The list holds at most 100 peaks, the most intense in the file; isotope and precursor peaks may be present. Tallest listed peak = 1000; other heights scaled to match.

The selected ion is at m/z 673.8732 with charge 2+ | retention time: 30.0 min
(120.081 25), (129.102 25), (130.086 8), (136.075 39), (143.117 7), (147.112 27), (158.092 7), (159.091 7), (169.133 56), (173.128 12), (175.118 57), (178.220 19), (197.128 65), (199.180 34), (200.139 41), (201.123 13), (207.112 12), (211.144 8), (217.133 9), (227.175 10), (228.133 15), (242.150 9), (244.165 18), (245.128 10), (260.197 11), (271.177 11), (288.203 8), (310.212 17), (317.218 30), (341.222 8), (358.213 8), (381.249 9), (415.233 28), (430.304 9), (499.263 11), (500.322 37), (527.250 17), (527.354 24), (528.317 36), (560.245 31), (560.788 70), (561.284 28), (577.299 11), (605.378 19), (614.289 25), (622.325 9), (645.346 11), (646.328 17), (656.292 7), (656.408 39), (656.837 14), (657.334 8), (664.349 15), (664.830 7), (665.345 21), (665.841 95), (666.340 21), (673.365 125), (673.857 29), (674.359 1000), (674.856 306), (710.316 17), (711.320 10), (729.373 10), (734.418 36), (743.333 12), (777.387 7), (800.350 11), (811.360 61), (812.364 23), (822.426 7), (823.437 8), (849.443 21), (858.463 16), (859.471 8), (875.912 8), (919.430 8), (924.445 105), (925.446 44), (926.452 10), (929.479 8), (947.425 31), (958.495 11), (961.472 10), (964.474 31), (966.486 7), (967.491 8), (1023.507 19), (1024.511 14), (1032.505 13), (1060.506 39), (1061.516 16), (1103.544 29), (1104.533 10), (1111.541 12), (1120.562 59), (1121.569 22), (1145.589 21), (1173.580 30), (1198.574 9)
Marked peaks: 147.112 -> y1 +K | 710.316 -> y6 | 811.360 -> y7 +T | 924.445 -> y8 +I | 1023.507 -> y9 +V | 1120.562 -> y10 +P | 560.788 -> y10(2+) | 227.175 -> b2 +LI | 129.102 -> y1-18 | 130.086 -> y1-17 | 1103.544 -> y10-17 | 199.180 -> a2 | 310.212 -> int. IPV | 711.320 -> y6 M+1 | 812.364 -> y7 M+1 | 925.446 -> y8 M+1 | 926.452 -> y8 M+2 | 1024.511 -> y9 M+1 | 1121.569 -> y10 M+1
Peptide call: LIPVITSNC[Propionamide]TSK, leaning, 70%

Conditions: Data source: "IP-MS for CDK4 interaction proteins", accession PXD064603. Source species: Homo sapiens. Sample conditions: strain: HEK-293T; material: cells; genotype: Flag empty vector; treatment: anti-Flag immunoprecipitation; time: 48 h after transfection; extract: Flag M2-agarose pull-down, SDS-PAGE. The proteins were cleaved with trypsin. Recorded with HCD fragmentation (instrument: Orbitrap Fusion Lumos).